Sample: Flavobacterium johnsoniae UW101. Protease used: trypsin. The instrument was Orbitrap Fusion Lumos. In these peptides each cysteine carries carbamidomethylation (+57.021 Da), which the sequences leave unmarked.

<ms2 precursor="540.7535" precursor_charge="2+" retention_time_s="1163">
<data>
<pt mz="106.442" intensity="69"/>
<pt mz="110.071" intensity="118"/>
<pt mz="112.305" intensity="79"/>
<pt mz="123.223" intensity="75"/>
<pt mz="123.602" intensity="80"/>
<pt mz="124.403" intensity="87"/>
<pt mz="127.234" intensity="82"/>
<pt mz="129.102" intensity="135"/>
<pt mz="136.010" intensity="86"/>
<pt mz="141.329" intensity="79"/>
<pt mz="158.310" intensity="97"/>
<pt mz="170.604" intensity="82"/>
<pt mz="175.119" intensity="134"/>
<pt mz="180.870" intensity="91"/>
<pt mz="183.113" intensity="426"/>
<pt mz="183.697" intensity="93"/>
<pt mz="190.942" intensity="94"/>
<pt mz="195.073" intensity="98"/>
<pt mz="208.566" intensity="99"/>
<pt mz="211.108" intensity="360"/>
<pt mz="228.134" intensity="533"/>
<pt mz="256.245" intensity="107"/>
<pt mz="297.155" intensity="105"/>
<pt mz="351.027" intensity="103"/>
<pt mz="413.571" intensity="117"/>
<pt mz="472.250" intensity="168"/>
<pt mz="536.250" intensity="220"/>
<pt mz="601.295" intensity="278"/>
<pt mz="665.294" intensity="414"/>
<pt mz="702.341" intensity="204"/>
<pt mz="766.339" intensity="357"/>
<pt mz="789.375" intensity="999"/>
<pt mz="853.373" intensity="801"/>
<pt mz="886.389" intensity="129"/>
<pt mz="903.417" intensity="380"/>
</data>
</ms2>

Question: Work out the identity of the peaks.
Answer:
175.119 → y1
211.108 → b2-NH3
228.134 → b2
297.155 → b3-H2O
472.250 → y4-CH4SO
536.250 → y4
601.295 → y5-CH4SO
665.294 → y5
702.341 → y6-CH4SO
766.339 → y6
789.375 → y7-CH4SO
853.373 → y7
903.417 → y8-CH4SO

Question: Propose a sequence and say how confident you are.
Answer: LNSTEDVM[+15.9949]R, probability 0.99

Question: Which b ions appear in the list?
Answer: b2.